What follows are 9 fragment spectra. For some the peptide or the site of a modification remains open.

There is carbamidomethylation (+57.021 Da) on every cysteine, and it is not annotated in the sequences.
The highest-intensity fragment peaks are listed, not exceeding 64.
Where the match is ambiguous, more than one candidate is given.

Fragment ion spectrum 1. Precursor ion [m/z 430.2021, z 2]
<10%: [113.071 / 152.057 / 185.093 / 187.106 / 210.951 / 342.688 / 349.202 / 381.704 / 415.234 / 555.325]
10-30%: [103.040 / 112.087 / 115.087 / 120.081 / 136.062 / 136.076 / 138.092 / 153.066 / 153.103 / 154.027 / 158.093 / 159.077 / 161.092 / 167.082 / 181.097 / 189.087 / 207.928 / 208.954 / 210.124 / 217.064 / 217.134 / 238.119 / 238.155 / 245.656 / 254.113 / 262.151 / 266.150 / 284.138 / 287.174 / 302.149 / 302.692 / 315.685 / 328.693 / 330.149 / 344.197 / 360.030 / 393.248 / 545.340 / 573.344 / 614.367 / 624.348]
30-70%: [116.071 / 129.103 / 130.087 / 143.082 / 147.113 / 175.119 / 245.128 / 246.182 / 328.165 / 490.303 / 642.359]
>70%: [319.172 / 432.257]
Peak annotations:
147.113 → y1
246.182 → y2
393.248 → y3
490.303 → y4
245.656 → y4++
189.087 → b2
129.103 → y1-H2O
130.087 → y1-NH3
573.344 → y5-H3PO4
287.174 → y5-H3PO4++
161.092 → a2
344.197 → PFV internal
120.081 → imm F
Candidate: STT[+79.9663]PFVK
Estimated probability: 0.90
Close rivals: none in contention
Chemical formula: C36H59N8O14P; Intensity explained: 26%; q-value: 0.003; From protein: 7alpha-cephem-methoxylase P8 chain related protein (NCU00847, Q7SD92); Observed mass: 858.390 Da; Residues whose order the peaks leave open: S1-T2

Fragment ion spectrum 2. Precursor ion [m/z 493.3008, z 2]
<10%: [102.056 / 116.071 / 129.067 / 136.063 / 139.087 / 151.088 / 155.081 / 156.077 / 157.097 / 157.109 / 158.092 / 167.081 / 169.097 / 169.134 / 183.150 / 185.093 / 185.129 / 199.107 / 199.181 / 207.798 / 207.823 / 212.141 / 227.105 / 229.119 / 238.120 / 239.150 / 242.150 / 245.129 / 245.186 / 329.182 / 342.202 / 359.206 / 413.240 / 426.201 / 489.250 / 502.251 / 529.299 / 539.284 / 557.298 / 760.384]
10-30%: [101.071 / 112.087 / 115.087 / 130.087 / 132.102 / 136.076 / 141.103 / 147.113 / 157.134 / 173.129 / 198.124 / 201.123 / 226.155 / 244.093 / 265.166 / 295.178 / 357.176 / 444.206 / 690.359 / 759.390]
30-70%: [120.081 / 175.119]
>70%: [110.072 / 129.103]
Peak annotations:
175.119 → y1
359.206 → y3
157.109 → y1-H2O
158.092 → y1-NH3
245.129 → y2-NH3
112.087 → imm R-NH3
Candidate: KAIARSPSR
Estimated probability: 0.25
Close rivals: none in contention
Observed mass: 984.587 Da

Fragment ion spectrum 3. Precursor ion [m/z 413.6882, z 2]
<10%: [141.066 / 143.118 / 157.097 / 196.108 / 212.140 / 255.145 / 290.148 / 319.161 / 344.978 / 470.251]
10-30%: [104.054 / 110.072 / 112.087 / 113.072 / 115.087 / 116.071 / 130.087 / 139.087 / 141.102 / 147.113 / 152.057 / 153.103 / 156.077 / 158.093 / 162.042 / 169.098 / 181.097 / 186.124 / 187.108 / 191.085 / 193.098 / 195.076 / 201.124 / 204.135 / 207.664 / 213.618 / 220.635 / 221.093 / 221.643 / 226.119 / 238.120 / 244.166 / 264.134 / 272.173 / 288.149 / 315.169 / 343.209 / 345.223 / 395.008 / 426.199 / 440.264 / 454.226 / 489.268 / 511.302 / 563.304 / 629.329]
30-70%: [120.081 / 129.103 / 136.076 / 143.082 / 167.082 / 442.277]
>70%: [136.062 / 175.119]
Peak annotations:
147.113 → y1
204.135 → y2
319.161 → y3
489.268 → y5
157.097 → b2
130.087 → y1-NH3
186.124 → y2-H2O
187.108 → y2-NH3
629.329 → y7-H3PO4
315.169 → y7-H3PO4++
139.087 → b2-H2O
129.103 → a2
Candidate: VGT[+79.9663]GLDGK
Estimated probability: 0.95
Close rivals: none in contention
Chemical formula: C31H56N9O15P; Intensity explained: 18%; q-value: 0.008; From protein: Chromatin remodeling factor 5-1 (crf5-1, Q7SAC4); Observed mass: 825.362 Da; Residues whose order the peaks leave open: V1-G2, G4-L5

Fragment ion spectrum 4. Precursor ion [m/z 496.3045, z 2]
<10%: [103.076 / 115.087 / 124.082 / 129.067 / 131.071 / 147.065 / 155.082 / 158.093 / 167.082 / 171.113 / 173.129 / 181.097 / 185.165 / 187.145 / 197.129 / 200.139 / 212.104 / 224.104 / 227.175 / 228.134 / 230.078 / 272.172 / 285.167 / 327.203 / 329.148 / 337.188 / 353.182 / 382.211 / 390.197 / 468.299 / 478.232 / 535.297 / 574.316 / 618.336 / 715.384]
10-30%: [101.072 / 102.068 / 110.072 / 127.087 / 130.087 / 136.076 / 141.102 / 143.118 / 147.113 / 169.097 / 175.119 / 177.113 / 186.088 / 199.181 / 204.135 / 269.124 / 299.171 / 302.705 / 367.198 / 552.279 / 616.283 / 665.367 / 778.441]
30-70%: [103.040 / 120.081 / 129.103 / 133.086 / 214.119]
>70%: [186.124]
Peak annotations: none
Candidate: no peptide assigned
Observed mass: 990.594 Da

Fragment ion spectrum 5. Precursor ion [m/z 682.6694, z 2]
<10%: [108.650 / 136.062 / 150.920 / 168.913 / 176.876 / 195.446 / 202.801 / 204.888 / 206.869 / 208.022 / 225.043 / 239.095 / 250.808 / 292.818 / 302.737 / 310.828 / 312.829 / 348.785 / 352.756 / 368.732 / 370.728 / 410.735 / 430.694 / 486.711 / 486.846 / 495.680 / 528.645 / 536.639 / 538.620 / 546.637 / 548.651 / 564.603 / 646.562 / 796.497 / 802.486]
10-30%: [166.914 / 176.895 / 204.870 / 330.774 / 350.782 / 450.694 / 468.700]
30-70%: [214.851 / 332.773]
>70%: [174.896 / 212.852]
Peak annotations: none
Candidate: not identified
Observed mass: 1363.324 Da

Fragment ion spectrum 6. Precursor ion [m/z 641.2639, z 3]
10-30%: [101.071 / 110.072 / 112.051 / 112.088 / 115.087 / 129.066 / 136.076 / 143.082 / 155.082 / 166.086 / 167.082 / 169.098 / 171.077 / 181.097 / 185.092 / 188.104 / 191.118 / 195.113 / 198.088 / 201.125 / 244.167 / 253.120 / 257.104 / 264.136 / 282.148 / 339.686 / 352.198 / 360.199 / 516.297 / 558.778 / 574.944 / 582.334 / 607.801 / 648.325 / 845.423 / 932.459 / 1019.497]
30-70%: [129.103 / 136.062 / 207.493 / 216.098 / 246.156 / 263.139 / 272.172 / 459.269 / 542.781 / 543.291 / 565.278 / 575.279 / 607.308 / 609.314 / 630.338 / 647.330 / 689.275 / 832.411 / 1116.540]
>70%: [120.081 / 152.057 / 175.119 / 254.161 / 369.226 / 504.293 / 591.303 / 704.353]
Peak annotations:
175.119 → y1
246.156 → y2
360.199 → y3
459.269 → y4
689.275 → y11-NH3++
101.071 → imm Q
112.088 → imm R-NH3
Candidate: ANQDVMEET[+79.9663]LT[+79.9663]AVNAR
Estimated probability: 0.50
Close rivals: none in contention
Observed mass: 1920.770 Da

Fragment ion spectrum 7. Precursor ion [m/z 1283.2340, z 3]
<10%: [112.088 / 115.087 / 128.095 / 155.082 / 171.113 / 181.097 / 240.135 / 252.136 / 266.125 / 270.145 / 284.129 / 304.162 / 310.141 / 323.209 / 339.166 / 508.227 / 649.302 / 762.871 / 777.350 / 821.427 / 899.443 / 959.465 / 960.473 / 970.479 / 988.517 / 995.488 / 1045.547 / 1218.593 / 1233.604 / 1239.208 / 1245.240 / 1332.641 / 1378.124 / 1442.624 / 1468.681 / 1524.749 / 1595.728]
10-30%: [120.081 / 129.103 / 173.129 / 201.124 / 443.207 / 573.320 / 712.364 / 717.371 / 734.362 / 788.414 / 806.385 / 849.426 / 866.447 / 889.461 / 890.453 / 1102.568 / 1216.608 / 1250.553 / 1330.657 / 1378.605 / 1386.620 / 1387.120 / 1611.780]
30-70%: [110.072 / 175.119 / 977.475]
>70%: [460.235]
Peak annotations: none
Candidate: no peptide assigned
Observed mass: 3846.680 Da

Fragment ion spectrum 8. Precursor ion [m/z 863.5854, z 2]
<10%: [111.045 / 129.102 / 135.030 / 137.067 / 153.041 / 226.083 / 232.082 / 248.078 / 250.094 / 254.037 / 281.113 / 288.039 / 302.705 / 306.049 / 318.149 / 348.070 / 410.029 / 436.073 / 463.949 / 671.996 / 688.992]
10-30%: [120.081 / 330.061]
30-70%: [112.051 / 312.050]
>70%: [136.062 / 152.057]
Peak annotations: none
Candidate: unassigned
Observed mass: 1725.156 Da

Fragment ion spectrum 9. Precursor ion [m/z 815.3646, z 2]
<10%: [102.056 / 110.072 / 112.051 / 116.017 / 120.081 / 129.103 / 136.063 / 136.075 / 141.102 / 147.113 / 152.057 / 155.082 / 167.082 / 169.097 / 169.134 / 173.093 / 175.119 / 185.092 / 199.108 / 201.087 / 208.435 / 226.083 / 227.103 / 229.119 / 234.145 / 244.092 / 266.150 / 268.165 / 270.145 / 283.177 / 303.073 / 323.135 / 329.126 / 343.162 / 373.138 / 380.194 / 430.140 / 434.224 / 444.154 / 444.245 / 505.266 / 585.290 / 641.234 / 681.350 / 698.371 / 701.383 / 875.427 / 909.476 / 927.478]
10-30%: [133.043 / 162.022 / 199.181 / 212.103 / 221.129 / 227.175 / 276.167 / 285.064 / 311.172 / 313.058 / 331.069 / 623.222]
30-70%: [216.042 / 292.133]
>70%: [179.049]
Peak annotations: none
Candidate: no peptide assigned
Observed mass: 1628.715 Da

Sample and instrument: Taxonomy: Neurospora crassa. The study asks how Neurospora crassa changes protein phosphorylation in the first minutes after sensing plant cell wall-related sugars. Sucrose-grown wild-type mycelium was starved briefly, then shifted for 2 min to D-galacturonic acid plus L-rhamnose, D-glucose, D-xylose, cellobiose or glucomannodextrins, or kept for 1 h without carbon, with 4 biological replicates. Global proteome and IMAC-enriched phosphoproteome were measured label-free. The peptides result from digestion with trypsin. These spectra were measured on Q Exactive.